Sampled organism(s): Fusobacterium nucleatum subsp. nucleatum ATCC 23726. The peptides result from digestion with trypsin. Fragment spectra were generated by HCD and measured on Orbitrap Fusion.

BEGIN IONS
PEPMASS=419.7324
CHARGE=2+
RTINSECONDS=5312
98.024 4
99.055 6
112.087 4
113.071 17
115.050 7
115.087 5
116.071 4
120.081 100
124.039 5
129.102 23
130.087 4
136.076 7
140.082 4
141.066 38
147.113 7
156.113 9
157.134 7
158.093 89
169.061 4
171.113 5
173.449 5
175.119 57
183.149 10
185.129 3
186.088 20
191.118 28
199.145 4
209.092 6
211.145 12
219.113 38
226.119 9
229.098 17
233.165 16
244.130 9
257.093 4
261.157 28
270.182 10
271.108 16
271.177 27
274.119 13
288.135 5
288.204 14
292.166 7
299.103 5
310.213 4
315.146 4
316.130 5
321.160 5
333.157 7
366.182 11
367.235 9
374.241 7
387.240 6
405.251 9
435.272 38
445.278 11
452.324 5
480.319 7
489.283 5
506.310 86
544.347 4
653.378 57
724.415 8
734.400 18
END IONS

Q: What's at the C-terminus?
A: R = arginine.

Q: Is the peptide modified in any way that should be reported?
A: No reportable modification.

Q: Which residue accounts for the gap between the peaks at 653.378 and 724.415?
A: They sit 71.037 apart, and that matches alanine (A) (residue mass 71.037).

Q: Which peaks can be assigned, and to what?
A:
y1 175.119
y2 288.204
y3 435.272
y4 506.310
y5 653.378
y6 724.415
b2 186.088
b3 333.157
y2-NH3 271.177
y4-NH3 489.283
b2-NH3 169.061
b3-H2O 315.146
b3-NH3 316.130
a2 158.093
internal-AF-CO 191.118
internal-AF 219.113
internal-FAF 366.182
imm. R-NH3 112.087
imm. F 120.081

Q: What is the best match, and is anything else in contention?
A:
1. NAFAFLR | confident

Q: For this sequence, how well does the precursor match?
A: The m/z should be 419.7321 in theory, so the error is +0.6 ppm.

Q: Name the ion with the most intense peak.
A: The peak at m/z 120.081 is imm. F: the immonium ion of phenylalanine.

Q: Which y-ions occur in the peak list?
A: y1, y2, y3, y4, y5 and y6.